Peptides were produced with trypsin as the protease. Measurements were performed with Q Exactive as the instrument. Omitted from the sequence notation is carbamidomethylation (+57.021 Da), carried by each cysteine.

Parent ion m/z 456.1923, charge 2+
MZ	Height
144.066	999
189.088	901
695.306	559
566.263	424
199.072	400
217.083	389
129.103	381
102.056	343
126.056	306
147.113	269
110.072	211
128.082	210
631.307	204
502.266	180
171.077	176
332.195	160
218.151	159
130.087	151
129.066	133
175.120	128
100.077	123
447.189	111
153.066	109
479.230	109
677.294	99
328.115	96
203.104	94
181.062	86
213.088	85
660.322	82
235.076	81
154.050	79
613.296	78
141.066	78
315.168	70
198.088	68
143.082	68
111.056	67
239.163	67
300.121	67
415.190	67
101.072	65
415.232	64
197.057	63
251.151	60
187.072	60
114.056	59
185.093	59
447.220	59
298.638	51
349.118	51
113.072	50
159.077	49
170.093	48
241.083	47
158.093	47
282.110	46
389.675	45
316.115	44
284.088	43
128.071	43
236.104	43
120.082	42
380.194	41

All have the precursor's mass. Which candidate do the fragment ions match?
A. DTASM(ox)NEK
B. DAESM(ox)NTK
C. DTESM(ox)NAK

DTESM(ox)NAK, option C.

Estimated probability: 99%
Fragment ions: Imm-E at 102.056 | y1-H2O at 129.103 | y1-NH3 at 130.087 | y1 at 147.113 | a2 at 189.088 | b2-H2O at 199.072 | b2 at 217.083 | y2 at 218.151 | int. SM(ox) at 235.076 | y3-NH3 at 315.168 | b3-H2O at 328.115 | y3 at 332.195 | int. SM(ox)N at 349.118 | y7-H2O++ at 389.675 | y4-CH4SO at 415.232 | parent-H2O++ at 447.189 | y4 at 479.230 | y5-CH4SO at 502.266 | y5 at 566.263 | y6-CH4SO at 631.307 | y6-H2O at 677.294 | y6 at 695.306